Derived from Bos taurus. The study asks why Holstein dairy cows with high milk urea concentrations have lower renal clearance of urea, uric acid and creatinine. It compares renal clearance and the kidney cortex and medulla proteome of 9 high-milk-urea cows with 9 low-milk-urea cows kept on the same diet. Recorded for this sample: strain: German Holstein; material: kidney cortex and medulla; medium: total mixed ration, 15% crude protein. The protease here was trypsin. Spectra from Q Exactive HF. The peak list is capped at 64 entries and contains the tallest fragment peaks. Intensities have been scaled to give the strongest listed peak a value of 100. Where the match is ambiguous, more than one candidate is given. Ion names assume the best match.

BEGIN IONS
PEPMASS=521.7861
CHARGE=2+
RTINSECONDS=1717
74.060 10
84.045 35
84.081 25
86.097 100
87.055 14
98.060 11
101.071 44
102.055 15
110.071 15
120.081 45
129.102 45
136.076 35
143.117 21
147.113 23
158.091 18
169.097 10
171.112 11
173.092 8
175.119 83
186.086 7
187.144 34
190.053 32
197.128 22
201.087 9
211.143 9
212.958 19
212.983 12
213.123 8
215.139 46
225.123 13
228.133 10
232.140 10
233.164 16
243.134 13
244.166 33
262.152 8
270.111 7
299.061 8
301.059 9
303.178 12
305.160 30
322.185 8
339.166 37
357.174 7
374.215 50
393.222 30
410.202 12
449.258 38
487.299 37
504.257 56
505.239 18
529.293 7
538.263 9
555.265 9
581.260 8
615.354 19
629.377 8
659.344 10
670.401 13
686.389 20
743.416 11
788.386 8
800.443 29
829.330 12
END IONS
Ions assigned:
y1 +R: 175.119
y2 +G: 232.140
y3 +A: 303.178
y4 +A: 374.215
y5 +I: 487.299
y6 +Q: 615.354
y7 +A: 686.389
y8 +N: 800.443
b2 +EL: 243.134
b3 +N: 357.174
y1-NH3: 158.091
b2-H2O: 225.123
b3-H2O: 339.166
b4-H2O: 410.202
b5-H2O: 538.263
a1: 102.055
a2: 215.139
E-H2O immonium: 84.045
L/I immonium: 86.097
N immonium: 87.055
Q immonium: 101.071
Top hit: ELNAQIAAGR, very strong, 99%
Modifications: none; Elemental formula: C43H75N15O15; Calculated mass: 1041.5567 Da; Bonds covered: 8 of 9; Protein: ATP-binding cassette sub-family F member 3 (ABCF3, A4FUE2); Organism: Bos taurus; Neutral mass: 1041.558 Da; Order not fixed by the main ion series: E1-L2